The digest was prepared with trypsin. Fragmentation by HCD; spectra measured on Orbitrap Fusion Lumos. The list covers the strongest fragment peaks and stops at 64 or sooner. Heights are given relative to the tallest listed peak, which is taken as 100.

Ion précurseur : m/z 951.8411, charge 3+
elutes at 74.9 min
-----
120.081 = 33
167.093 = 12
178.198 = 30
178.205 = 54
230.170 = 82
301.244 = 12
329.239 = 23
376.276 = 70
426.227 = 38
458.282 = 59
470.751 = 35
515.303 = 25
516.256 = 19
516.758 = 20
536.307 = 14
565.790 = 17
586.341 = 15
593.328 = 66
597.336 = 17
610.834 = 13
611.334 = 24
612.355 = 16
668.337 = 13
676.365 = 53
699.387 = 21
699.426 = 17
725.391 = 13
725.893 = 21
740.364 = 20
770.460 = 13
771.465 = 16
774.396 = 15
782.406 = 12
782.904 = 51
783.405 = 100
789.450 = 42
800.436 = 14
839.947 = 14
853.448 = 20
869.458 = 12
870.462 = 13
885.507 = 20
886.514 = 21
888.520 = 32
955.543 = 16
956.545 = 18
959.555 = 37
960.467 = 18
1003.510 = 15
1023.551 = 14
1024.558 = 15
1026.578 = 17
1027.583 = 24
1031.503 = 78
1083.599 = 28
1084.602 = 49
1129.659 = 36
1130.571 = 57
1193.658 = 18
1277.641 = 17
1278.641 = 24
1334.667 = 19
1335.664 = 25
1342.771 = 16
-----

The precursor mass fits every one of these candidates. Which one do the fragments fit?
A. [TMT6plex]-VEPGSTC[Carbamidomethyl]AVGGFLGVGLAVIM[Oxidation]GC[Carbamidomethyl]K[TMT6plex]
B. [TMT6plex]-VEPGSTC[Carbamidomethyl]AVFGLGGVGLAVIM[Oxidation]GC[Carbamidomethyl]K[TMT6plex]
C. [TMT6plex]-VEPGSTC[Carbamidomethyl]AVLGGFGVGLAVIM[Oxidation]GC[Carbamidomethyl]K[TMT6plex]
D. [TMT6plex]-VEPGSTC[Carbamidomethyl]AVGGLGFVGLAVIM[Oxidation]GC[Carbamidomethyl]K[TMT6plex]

It is B, [TMT6plex]-VEPGSTC[Carbamidomethyl]AVFGLGGVGLAVIM[Oxidation]GC[Carbamidomethyl]K[TMT6plex].

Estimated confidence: 99%
Ions assigned:
| m/z | ion |
|---|---|
| 120.081 | imm. F |
| 230.170 | cleaved tag |
| 301.244 | a1 |
| 329.239 | b1 |
| 376.276 | y1 |
| 458.282 | b2 |
| 536.307 | y2 |
| 593.328 | y3 |
| 597.336 | y9^2 |
| 612.355 | b4 |
| 676.365 | y4-CH4SO |
| 699.387 | b5 |
| 740.364 | y4 |
| 789.450 | y5-CH4SO |
| 800.436 | b6 |
| 853.448 | y5 |
| 888.520 | y6-CH4SO |
| 959.555 | y7-CH4SO |
| 960.467 | b7 |
| 1003.510 | a8 |
| 1023.551 | y7 |
| 1024.558 | y7 iso1 |
| 1031.503 | b8 |
| 1129.659 | y9-CH4SO |
| 1130.571 | b9 |
| 1193.658 | y9 |
| 1277.641 | b10 |
| 1278.641 | b10 iso1 |
| 1334.667 | b11 |
| 1335.664 | b11 iso1 |
| 1342.771 | y12-CH4SO |